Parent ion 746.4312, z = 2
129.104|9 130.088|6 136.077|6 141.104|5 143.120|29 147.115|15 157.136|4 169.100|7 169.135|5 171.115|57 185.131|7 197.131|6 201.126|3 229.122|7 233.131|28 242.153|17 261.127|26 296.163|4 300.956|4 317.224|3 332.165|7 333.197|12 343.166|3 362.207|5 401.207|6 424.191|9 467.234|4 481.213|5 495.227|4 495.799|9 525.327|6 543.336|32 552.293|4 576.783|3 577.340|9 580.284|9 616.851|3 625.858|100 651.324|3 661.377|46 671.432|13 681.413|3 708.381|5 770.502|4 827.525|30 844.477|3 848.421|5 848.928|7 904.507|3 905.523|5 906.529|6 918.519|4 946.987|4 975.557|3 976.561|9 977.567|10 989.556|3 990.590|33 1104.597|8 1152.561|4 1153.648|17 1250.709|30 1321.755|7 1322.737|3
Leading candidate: AVAPYYGVKPLWK
ID confidence: high, 99%
Mods: none
Error: +12.9 ppm
Bonds covered: 10 of 12
Neutral mass: 1490.848 Da
Fragment ions: {"y(10)^2+": 625.858, "b(2)": 171.115, "y(11)^2+": 661.377, "y(8)": 990.590, "y(4)": 543.336, "y(10)": 1250.709, "y(7)": 827.525, "a(2)": 143.120, "int(PY-CO)": 233.131, "int(PY)": 261.127, "b(3)": 242.153, "y(9)": 1153.648, "y(1)": 147.115, "y(5)": 671.432, "y(2)": 333.197, "y(8)^2+": 495.799, "y(1)-H2O": 129.104, "int(PYY)": 424.191, "int(PYYGV)": 580.284, "int(APY)": 332.165, "int(AP)": 169.100, "y(11)": 1321.755, "imm(Y)": 136.077, "y(1)-NH3": 130.088, "y(4)-H2O": 525.327, "int(PYYGVK)": 708.381, "int(AP-CO)": 141.104, "int(PYYG)": 481.213, "int(APYY)": 495.227, "y(6)": 770.502}

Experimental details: Sample conditions: material: bacterial cells; medium: meat simulation medium; time: exponential growth phase. Digestion of the proteins employed trypsin. Mass spectrometer: Q Exactive HF-X. Fragmentation method: HCD.